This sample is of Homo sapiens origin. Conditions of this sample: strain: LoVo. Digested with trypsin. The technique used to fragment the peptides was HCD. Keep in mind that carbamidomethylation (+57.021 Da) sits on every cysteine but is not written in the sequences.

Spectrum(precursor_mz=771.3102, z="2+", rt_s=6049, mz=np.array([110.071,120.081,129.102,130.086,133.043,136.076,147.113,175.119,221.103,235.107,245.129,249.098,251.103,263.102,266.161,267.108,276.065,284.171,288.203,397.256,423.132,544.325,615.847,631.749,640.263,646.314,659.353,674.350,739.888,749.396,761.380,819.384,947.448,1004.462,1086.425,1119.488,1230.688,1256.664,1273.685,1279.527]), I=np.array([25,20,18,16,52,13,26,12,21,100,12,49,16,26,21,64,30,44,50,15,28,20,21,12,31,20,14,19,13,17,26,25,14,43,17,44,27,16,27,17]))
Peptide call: DFCDGQCDFLHK
Estimated confidence: high, 99%
Next best: none
Formula: C65H92N18O22S2 | Calculated monoisotopic mass: 1540.6075 Da | Precursor error: -1.1 ppm | Bond coverage: 10 of 11 | Taxon: Homo sapiens | Measured neutral mass: 1540.606 Da
Peak identities: 110.071 [Imm-H]; 120.081 [Imm-F]; 129.102 [y1-H2O+]; 130.086 [y1-NH3+]; 133.043 [Imm-C(cam)]; 147.113 [y1+]; 235.107 [a2+]; 263.102 [b2+]; 266.161 [y2-H2O+]; 276.065 [int(CD)]; 284.171 [y2+]; 397.256 [y3+]; 423.132 [b3+]; 544.325 [y4+]; 631.749 [y10-NH3++]; 640.263 [y10++]; 659.353 [y5+]; 819.384 [y6+]; 947.448 [y7+]; 1004.462 [y8+]; 1119.488 [y9+]; 1279.527 [y10+]